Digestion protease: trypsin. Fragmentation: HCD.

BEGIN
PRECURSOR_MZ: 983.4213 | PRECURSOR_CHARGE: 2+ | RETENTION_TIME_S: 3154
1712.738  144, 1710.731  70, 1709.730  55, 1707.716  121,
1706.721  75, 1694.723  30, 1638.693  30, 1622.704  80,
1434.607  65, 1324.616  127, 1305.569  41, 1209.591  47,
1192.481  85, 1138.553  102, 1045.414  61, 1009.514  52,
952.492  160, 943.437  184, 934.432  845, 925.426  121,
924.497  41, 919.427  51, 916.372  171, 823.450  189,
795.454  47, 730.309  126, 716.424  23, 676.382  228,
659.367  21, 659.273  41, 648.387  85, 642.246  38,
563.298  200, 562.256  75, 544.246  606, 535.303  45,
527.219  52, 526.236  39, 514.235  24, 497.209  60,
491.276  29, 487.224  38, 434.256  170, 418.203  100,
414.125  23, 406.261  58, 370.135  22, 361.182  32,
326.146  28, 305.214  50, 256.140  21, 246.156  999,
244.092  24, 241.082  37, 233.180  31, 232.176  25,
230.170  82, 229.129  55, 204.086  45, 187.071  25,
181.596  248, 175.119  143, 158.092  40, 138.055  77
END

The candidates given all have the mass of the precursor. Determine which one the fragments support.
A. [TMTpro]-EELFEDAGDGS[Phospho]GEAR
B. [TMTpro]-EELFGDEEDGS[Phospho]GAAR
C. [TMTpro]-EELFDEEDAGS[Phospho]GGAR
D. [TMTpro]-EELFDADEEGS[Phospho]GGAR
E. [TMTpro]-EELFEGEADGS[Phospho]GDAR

[TMTpro]-EELFEGEADGS[Phospho]GDAR, candidate E.

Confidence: near certain
Assigned peaks: 175.119 [y1], 246.156 [y2], 361.182 [y3], 418.203 [y4], 434.256 [b1], 563.298 [b2], 676.382 [b3], 823.450 [b4], 952.492 [b5], 1009.514 [b6], 1138.553 [b7], 1209.591 [b8], 1324.616 [b9], 158.092 [y1-NH3], 229.129 [y2-NH3], 487.224 [y5-H3PO4], 544.246 [y6-H3PO4], 659.273 [y7-H3PO4], 730.309 [y8-H3PO4], 916.372 [y10-H3PO4], 1045.414 [y11-H3PO4], 1192.481 [y12-H3PO4], 1305.569 [y13-H3PO4], 1434.607 [y14-H3PO4], 1622.704 [b13-H3PO4], 406.261 [a1], 535.303 [a2], 648.387 [a3], 795.454 [a4], 924.497 [a5], 934.432 [prec-H3PO4²⁺], 187.071 [internal EG], 244.092 [internal ADG], 305.214 [intact tag]